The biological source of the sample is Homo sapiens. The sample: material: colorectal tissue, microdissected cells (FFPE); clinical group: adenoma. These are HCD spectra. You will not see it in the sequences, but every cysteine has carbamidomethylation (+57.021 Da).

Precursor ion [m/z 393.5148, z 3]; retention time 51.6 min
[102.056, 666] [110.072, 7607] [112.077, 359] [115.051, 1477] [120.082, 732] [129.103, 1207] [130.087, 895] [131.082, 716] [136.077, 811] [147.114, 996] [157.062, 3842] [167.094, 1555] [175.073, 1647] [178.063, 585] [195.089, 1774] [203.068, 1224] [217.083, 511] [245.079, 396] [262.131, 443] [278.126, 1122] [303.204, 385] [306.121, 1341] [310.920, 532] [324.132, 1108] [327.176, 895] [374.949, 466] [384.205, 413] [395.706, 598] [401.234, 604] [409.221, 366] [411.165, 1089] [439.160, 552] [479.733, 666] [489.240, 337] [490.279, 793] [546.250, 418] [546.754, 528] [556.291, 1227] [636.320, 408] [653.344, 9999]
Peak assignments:
* 409.221 = y3
* 556.291 = y4
* 653.344 = y5
* 327.176 = y5²⁺
* 395.706 = y6²⁺
* 546.250 = y9²⁺
* 203.068 = b2
* 636.320 = y5-NH3
* 479.733 = y8-H2O²⁺
* 175.073 = a2
* 167.094 = internal-GH-CO
* 195.089 = internal-GH
* 217.083 = internal-DE-CO
* 245.079 = internal-DE
* 306.121 = internal-EGH-H2O
* 324.132 = internal-EGH
* 401.234 = internal-PFR
* 439.160 = internal-DEGH
* 102.056 = Imm-E
* 110.072 = Imm-H
* 120.082 = Imm-F
* 136.077 = Imm-Y
* 546.754 = y9²⁺ isotope
Peptide matches:
- SDEGHPFRAY	99%
Mods: none | Molecular formula: C52H71N15O17 | Monoisotopic mass: 1177.5152 Da | Mass error: +6.2 ppm | Bonds covered: 6 of 9 | From protein: Reticulon-4 (RTN4, Q9NQC3) | Residues: 1067-1076 | Organism: Homo sapiens | Neutral mass: 1177.523 Da